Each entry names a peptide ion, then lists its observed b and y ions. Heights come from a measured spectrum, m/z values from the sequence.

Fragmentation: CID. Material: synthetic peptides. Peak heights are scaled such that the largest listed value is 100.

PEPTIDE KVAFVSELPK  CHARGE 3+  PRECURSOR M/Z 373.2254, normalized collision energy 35
147.1128	6 [y1]
179.1284	1 [y3++]
228.1707	2 [b2]
244.1656	12 [y2]
273.1759	30 [b5++]
287.1658	86 [y5++]
299.2078	4 [b3]
316.6920	30 [b6++]
336.7000	10 [y6++]
357.2496	25 [y3]
381.2133	4 [b7++]
410.2342	2 [y7++]
437.7553	7 [b8++]
446.2762	89 [b4]
486.2816	59 [b9++]
486.2922	59 [y4]
495.2870	8 [y9++]
545.3446	48 [b5]
573.3243	100 [y5]
632.3766	7 [b6]
672.3926	2 [y6]
761.4192	3 [b7]
874.5033	1 [b8]
890.4982	1 [y8]

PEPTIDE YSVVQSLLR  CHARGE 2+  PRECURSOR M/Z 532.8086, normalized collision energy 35
175.1190	6 [y1]
244.6632	1 [y4++]
251.1026	21 [b2]
288.2030	17 [y2]
308.6925	1 [y5++]
350.1711	15 [b3]
358.2267	1 [y6++]
401.2871	10 [y3]
407.7609	15 [y7++]
449.2395	24 [b4]
451.2769	2 [y8++]
488.3191	50 [y4]
577.2980	12 [b5]
616.3777	100 [y5]
664.3301	3 [b6]
715.4461	99 [y6]
777.4141	5 [b7]
814.5145	69 [y7]
890.4982	6 [b8]
901.5466	13 [y8]

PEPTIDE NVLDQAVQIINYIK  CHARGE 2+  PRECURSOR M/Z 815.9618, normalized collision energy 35
260.1969	30 [y2]
327.2027	4 [b3]
423.2602	16 [y3]
442.2296	22 [b4]
446.2686	4 [y7++]
531.3213	8 [y9++]
537.3031	100 [y4]
570.2882	27 [b5]
595.3506	8 [y10++]
641.3253	85 [b6]
650.3872	73 [y5]
709.4061	71 [y12++]
740.3937	30 [b7]
763.4713	32 [y6]
868.4523	20 [b8]
891.5298	80 [y7]
981.5364	58 [b9]
990.5983	60 [y8]
1061.6354	25 [y9]
1094.6205	75 [b10]
1189.6940	27 [y10]
1208.6633	15 [b11]
1304.7208	45 [y11]
1371.7267	26 [b12]
1417.8049	32 [y12]
1484.8108	87 [b13]
1516.8734	4 [y13]

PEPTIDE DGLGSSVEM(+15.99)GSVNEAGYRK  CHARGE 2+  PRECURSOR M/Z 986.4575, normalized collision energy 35
303.2139	1 [y2]
343.1612	1 [b4]
430.1932	1 [b5]
466.2773	3 [y3]
512.2645	1 [y9++]
517.2253	1 [b6]
523.2987	6 [y4]
594.3358	12 [y5]
614.2930	2 [y11++]
616.2937	2 [b7]
723.3784	5 [y6]
728.3484	3 [y13++]
745.3363	2 [b8]
771.8645	4 [y14++]
815.3805	8 [y15++]
837.4213	16 [y7]
843.8912	15 [y16++]
892.3717	3 [b9]
900.4332	7 [y17++]
913.4047	9 [b18++]
928.9440	100 [y18++]
936.4897	16 [y8]
1023.5218	3 [y9]
1036.4252	2 [b11]
1080.5432	14 [y10]
1135.4935	2 [b12]
1227.5786	13 [y11]
1249.5365	2 [b13]
1356.6212	13 [y12]
1378.5791	3 [b14]
1449.6162	3 [b15]
1455.6897	3 [y13]
1542.7217	2 [y14]
1669.7010	1 [b17]
1686.7751	1 [y16]
1825.8021	1 [b18]

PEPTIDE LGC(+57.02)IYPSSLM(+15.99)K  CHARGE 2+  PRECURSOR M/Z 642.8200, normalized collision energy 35
291.1518	1 [y5++]
294.1482	2 [y2]
331.1435	24 [b3]
339.6782	1 [y6++]
407.2323	1 [y3]
421.2098	1 [y7++]
444.2275	12 [b4]
494.2643	9 [y4]
557.7672	26 [y9++]
581.2963	5 [y5]
586.2780	5 [y10++]
607.2908	37 [b5]
678.3491	100 [y6]
704.3436	3 [b6]
791.3756	2 [b7]
841.4124	77 [y7]
878.4077	1 [b8]
954.4965	22 [y8]
991.4918	2 [b9]
1114.5271	1 [y9]
1138.5271	4 [b10]
1171.5486	1 [y10]

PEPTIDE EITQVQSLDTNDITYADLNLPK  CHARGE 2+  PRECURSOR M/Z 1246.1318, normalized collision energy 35
471.2926	9 [y4]
571.3086	5 [b5]
584.3766	17 [y5]
699.3672	45 [b6]
699.4036	45 [y6]
770.4407	25 [y7]
786.3992	5 [b7]
896.9518	13 [y16++]
899.4833	19 [b8]
933.5040	28 [y8]
1010.5153	8 [y18++]
1034.5516	44 [y9]
1074.5446	6 [y19++]
1115.5579	6 [b10]
1125.0685	9 [y20++]
1147.6357	10 [y10]
1229.6008	17 [b11]
1262.6627	16 [y11]
1376.7056	9 [y12]
1457.7118	17 [b13]
1477.7533	30 [y13]
1558.7595	6 [b14]
1592.7803	100 [y14]
1705.8643	26 [y15]
1792.8600	37 [b16]
1792.8964	37 [y16]
1907.8868	12 [b17]
1920.9550	13 [y17]

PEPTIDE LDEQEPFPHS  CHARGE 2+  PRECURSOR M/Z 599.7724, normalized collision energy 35
229.1183	6 [b2]
243.1088	2 [y2]
292.6450	1 [y5++]
340.1616	18 [y3]
357.1663	1 [y6++]
358.1609	7 [b3]
421.1956	1 [y7++]
485.7169	7 [y8++]
486.2195	13 [b4]
487.2299	11 [y4]
543.2303	3 [y9++]
547.2511	9 [b9++]
584.2827	100 [y5]
615.2620	33 [b5]
712.3148	5 [b6]
713.3253	15 [y6]
841.3839	13 [y7]
859.3832	13 [b7]
956.4360	1 [b8]
970.4265	11 [y8]
1085.4534	4 [y9]
1093.4949	1 [b9]

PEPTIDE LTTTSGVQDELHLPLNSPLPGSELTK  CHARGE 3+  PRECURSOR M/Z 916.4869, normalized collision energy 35
289.1632	3 [y5++]
361.2445	1 [y3]
366.2003	5 [y7++]
417.2344	3 [b4]
471.2687	9 [y9++]
490.2871	3 [y4]
504.2664	2 [b5]
514.7848	4 [y10++]
561.2878	3 [b6]
628.3483	5 [y12++]
634.3406	4 [y6]
641.8173	10 [b12++]
660.3563	8 [b7]
676.8746	39 [y13++]
698.3594	14 [b13++]
731.3934	74 [y7]
733.4167	7 [y14++]
746.8857	10 [b14++]
788.4149	14 [b8]
803.4278	21 [b15++]
844.4775	15 [y8]
858.4882	17 [y16++]
860.4492	25 [b16++]
903.4418	22 [b9]
941.5302	81 [y9]
952.4916	6 [b18++]
980.5229	60 [y18++]
1009.0337	44 [b19++]
1028.5623	32 [y10]
1032.4844	9 [b10]
1044.5522	46 [y19++]
1057.5601	1 [b20++]
1086.0708	5 [b21++]
1094.0864	48 [y20++]
1122.5972	100 [y21++]
1142.6052	30 [y11]
1145.5685	14 [b11]
1166.1132	84 [y22++]
1194.1080	17 [b23++]
1216.6370	67 [y23++]
1255.6892	8 [y12]
1267.1609	85 [y24++]
1282.6273	8 [b12]
1317.6847	7 [y25++]
1352.7421	20 [y13]
1395.7114	24 [b13]
1465.8260	2 [y14]
1605.8483	2 [b15]
1719.8912	1 [b16]
1806.9232	2 [b17]

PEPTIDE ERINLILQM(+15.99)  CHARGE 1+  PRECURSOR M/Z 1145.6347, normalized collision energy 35
399.2350	2 [b3]
407.1959	1 [y3]
513.2780	5 [b4]
520.2800	1 [y4]
626.3621	4 [b5]
633.3640	1 [y5]
739.4461	9 [b6]
747.4069	2 [y6]
852.5302	16 [b7]
860.4910	1 [y7]
980.5887	100 [b8]
1016.5921	51 [y8]

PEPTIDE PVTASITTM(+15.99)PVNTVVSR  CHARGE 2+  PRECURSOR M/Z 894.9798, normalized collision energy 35
262.1510	1 [y2]
298.1761	3 [b3]
361.2194	6 [y3]
369.2133	4 [b4]
436.2534	1 [y8++]
456.2453	4 [b5]
460.2878	3 [y4]
560.2950	1 [y10++]
561.3355	4 [y5]
569.3293	5 [b6]
610.8188	1 [y11++]
667.3608	1 [y12++]
670.3770	5 [b7]
675.3784	11 [y6]
710.8768	1 [y13++]
746.3954	1 [y14++]
771.4247	3 [b8]
774.4468	2 [y7]
796.9193	4 [y15++]
846.4535	1 [y16++]
871.4996	100 [y8]
918.4601	9 [b9]
1015.5129	1 [b10]
1018.5350	28 [y9]
1114.5813	5 [b11]
1119.5826	28 [y10]
1220.6304	56 [y11]
1228.6241	2 [b12]
1329.6719	2 [b13]
1333.7144	10 [y12]
1420.7465	11 [y13]
1428.7402	4 [b14]
1491.7836	4 [y14]
1527.8087	4 [b15]
1592.8312	2 [y15]
1614.8407	1 [b16]
1691.8997	1 [y16]

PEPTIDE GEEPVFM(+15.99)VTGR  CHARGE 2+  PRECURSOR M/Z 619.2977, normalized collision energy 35
175.1190	1 [y1]
187.0713	7 [b2]
232.1404	6 [y2]
290.1496	1 [y5++]
316.1139	12 [b3]
333.1881	9 [y3]
363.6838	1 [y6++]
413.1667	2 [b4]
413.2180	2 [y7++]
432.2565	10 [y4]
461.7444	100 [y8++]
512.2351	11 [b5]
526.2657	28 [y9++]
579.2919	13 [y5]
590.7870	1 [y10++]
659.3035	8 [b6]
726.3604	22 [y6]
806.3389	7 [b7]
825.4287	4 [y7]
905.4073	7 [b8]
922.4815	75 [y8]
1006.4550	9 [b9]
1051.5240	4 [y9]
1063.4764	1 [b10]

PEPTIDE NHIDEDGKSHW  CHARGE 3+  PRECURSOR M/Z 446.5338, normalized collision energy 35
183.1002	1 [b3++]
205.0972	15 [y1]
215.0977	1 [y3++]
252.1091	16 [b2]
279.1452	1 [y4++]
305.1350	1 [b5++]
307.6559	100 [y5++]
342.1561	2 [y2]
362.6485	1 [b6++]
365.1694	27 [y6++]
365.1932	27 [b3]
391.1592	1 [b7++]
429.1881	29 [y3]
429.6907	27 [y7++]
455.2067	1 [b8++]
480.2201	16 [b4]
487.2041	12 [y8++]
498.7227	1 [b9++]
543.7462	26 [y9++]
557.2831	1 [y4]
567.2521	21 [b10++]
609.2627	6 [b5]
612.2756	1 [y10++]
614.3045	3 [y5]
724.2897	21 [b6]
729.3315	2 [y6]
781.3111	1 [b7]
858.3741	1 [y7]
909.4061	1 [b8]
973.4010	1 [y8]
996.4381	1 [b9]